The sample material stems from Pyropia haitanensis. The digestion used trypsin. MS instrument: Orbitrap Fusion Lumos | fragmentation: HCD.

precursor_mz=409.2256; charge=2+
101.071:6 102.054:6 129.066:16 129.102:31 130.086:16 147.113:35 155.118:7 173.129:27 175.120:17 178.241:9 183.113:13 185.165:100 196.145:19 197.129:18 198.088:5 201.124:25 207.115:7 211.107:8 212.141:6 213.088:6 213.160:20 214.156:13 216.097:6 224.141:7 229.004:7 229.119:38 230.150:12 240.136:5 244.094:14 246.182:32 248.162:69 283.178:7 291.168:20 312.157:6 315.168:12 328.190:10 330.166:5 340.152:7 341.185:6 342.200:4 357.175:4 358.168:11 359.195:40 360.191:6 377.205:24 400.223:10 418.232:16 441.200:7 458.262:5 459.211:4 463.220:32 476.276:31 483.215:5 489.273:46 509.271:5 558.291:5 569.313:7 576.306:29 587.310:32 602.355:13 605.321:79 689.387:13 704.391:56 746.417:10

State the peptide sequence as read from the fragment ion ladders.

At charge 2+, a precursor m/z of 409.2256 gives a neutral mass of 816.437 Da.

y ladder (C-terminus first), start = water + proton (19.018):
y1 147.113: +128.095 = K
y2 246.182: +99.069 = V
y4 418.232: +172.050 = tentatively D + G, order unknown
y5 489.273: +71.041 = A
y6 602.355: +113.082 = L/I
y7 689.387: +87.032 = S
y8 746.417: +57.030 = G
Remaining mass between the last y ion and MH+: 71.03 = A

We read the b series from the N-terminus, starting from a proton (1.007):
b? 129.066: +128.059 = tentatively Q, or A + G, order unknown
b? 216.097: +87.031 = S
b? 400.223: +184.126 = tentatively A + L/I, order unknown

So far the sequence reads AGSLA(172.050 Da)VK, with masses in place of the unread parts. I and L are not distinguished.

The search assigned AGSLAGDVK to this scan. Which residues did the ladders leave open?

Gap 172.050 -> GD (172.048)
The whole peptide comes to 816.434 Da, against 816.437 measured.

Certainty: 99%
Assignments:
101.07	a(2)
129.07	b(2)
129.10	y(1)-18
130.09	y(1)-17
147.11	y(1)
198.09	b(3)-18
216.10	b(3)
246.18	y(2)
400.22	b(5)
418.23	y(4)
489.27	y(5)
602.36	y(6)
689.39	y(7)
746.42	y(8)